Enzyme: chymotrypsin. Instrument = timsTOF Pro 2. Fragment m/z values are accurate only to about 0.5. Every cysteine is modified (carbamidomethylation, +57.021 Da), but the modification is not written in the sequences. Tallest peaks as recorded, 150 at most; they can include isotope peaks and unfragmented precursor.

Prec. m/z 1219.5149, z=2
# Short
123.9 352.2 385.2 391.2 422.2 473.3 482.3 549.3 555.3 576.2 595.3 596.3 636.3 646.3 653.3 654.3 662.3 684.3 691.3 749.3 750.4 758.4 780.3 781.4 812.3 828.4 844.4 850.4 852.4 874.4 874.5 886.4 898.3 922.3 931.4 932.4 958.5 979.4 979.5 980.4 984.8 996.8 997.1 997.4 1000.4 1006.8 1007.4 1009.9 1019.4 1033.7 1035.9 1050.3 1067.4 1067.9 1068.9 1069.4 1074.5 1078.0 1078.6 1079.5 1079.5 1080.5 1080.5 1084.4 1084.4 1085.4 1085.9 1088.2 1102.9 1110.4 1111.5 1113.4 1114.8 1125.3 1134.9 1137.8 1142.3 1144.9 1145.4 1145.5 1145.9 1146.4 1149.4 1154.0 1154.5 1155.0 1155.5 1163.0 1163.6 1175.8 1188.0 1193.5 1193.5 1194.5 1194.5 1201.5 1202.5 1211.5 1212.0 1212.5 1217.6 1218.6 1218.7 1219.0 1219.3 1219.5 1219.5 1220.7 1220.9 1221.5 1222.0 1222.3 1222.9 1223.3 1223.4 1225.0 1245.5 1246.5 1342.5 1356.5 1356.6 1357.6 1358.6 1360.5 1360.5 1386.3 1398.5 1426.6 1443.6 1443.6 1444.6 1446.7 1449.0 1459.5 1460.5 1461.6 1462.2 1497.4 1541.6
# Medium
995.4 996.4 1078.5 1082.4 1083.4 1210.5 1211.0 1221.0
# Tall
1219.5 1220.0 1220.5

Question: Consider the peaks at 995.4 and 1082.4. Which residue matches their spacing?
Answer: It works out to 87.0, which fits serine (S) (residue mass 87.0).

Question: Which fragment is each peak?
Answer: y9 at 995.4 | y10 at 1082.4 | y9 M+1 at 996.4 | prec-18^2+ at 1211.0 | b10 at 1078.5 | y10 M+1 at 1083.4 | b9 at 979.4 | b5 at 595.3 | b21^2+ at 1154.0 | y12 at 1360.5 | y5 at 549.3 | b12 at 1356.6 | b13 at 1443.6 | b3 at 352.2 | y13 M+1 at 1460.5 | y12-18 at 1342.5 | y13 at 1459.5 | y8 at 898.3 | b8 at 850.4 | b11 at 1193.5 | b12 M+1 at 1357.6 | b5 M+1 at 596.3 | b13 M+1 at 1444.6 | b13-17 at 1426.6 | b7 at 749.3 | y11 at 1245.5

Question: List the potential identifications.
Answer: HITENGPTEVDYSPSDM[Oxidation]QDSSL (firm, 99%)

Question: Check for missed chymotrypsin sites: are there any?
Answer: 1, C-terminal to Y12.

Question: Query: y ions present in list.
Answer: y5, y8, y9, y10, y11, y12 and y13.